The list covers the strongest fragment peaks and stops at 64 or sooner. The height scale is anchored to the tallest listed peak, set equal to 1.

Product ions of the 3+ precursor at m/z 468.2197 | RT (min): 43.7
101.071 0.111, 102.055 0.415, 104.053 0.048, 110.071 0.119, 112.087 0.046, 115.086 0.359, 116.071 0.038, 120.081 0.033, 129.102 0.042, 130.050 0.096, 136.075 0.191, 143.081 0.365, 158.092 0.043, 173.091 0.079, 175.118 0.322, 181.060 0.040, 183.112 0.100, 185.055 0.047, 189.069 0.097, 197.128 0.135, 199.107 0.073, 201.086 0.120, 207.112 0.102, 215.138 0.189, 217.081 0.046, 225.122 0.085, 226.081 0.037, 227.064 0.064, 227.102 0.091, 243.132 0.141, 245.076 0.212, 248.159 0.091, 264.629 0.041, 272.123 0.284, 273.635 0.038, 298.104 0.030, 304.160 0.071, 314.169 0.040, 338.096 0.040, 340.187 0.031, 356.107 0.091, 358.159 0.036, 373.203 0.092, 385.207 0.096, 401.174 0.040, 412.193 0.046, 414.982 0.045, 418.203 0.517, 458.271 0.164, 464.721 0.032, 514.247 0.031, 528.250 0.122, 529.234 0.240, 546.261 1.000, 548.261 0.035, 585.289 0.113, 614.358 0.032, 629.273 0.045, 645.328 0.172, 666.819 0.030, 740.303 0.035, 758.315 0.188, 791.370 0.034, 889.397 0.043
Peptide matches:
1) AAELEDEVQNER - 99%
Calculated mass: 1401.6372 Da
Precursor mass error: +0.0 ppm
Order not shown by the fragments: none
Fragment ions: 101.071 Q immonium, 102.055 E immonium, 112.087 R-17 immonium, 115.086 a2, 143.081 b2, 158.092 y1-17, 173.091 internal AE-28, 175.118 y1, 201.086 internal AE, 215.138 internal EL-28, 217.081 internal ED-28, 225.122 internal EL-18, 227.064 internal ED-18, 243.132 internal EL, 245.076 internal ED, 264.629 y4-18^2, 272.123 b3, 273.635 y4^2, 304.160 y2, 314.169 internal AEL, 358.159 internal LED, 385.207 b4, 401.174 y3-17, 418.203 y3, 514.247 b5, 528.250 y4-18, 529.234 y4-17, 546.261 y4, 629.273 b6, 645.328 y5, 740.303 b7-18, 758.315 b7, 889.397 y7

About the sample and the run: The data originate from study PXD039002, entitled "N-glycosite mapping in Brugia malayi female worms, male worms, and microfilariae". Source species: Brugia malayi. Sample conditions: material: whole worms; time: adult female; treatment: PNGase F deglycosylation in 18O water; extract: total tryptic peptides (no enrichment). Protease for the digest: trypsin. Note that the data were acquired on Q Exactive with HCD fragmentation.